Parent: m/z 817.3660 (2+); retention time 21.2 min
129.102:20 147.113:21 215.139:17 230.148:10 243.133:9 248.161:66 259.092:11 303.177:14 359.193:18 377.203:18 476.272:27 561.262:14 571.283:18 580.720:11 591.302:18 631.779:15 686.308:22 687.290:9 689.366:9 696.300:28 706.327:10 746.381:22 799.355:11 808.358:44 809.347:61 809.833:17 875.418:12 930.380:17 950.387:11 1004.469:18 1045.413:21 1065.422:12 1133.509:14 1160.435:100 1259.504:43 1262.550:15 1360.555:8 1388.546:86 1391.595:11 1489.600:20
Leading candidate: ELEEEEEGKEEQR (confidence 0.99)
Formula: C65H104N18O31
Calculated mass: 1632.7115 Da
Share of listed intensity explained: 27%
Bonds covered: 9 of 12
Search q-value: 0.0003
Protein's organism: Rattus norvegicus
Observed mass: 1632.717 Da
Fragment annotation: 303.177 [y_2] | 561.262 [y_4] | 689.366 [y_5] | 746.381 [y_6] | 875.418 [y_7] | 1004.469 [y_8] | 1133.509 [y_9] | 1262.550 [y_10] | 631.779 [y_10(2+)] | 1391.595 [y_11] | 696.300 [y_11(2+)] | 243.133 [b_2] | 687.290 [y_11-H2O(2+)] | 215.139 [a_2] | 808.358 [precursor-H2O(2+)]

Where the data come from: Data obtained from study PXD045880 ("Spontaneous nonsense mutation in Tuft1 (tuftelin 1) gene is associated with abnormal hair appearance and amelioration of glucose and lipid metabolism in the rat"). Sample origin: Rattus norvegicus. Experimental condition: strain: BXH6 recombinant inbred; material: liver; genotype: wild type. Protease for the digest: trypsin. Precursors were fragmented using HCD; instrument: Orbitrap Exploris 480.